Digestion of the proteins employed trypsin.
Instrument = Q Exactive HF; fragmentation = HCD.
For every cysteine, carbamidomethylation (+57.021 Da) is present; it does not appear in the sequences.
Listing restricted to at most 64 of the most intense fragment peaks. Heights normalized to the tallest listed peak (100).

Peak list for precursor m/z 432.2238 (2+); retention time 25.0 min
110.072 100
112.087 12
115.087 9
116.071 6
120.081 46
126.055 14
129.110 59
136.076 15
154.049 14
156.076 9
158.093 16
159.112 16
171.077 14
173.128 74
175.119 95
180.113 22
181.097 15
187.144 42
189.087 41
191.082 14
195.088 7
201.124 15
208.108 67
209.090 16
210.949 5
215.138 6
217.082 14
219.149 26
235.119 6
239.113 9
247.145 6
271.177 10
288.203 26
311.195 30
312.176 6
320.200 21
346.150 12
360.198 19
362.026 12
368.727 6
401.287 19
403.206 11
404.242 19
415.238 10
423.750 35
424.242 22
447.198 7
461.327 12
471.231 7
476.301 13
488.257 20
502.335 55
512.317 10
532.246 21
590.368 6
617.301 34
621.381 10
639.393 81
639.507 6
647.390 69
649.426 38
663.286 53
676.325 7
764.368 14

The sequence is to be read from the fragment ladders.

Neutral mass 862.433 Da (precursor m/z 432.2238, 2+).

From the C-terminus, the y series, with water plus one proton (19.018) as its origin:
y1 175.119: +156.101 = R
y(n) 360.198: +185.079 = a gap, perhaps A + N, or G + Q
y(n) 488.257: +128.059 = Q
y(n) 617.301: +129.044 = E
y(n) 764.368: +147.067 = F
Interval from the last y ion to the full peptide (MH+): 99.07 = V

What the steps support is VFEQ[185.079 Da]R; they leave the rest open.

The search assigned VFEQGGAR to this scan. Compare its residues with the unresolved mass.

GGA weighs 185.080, for the gap of 185.079.
Calculated mass 862.430 Da; observed 862.433 Da.

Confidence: 99%
Assignments: 175.119 -> y1 | 360.198 -> y4 | 488.257 -> y5 | 617.301 -> y6 | 764.368 -> y7 | 247.145 -> b2 | 158.093 -> y1-17 | 471.231 -> y5-17 | 219.149 -> a2 | 112.087 -> Imm-R-17 | 120.081 -> Imm-F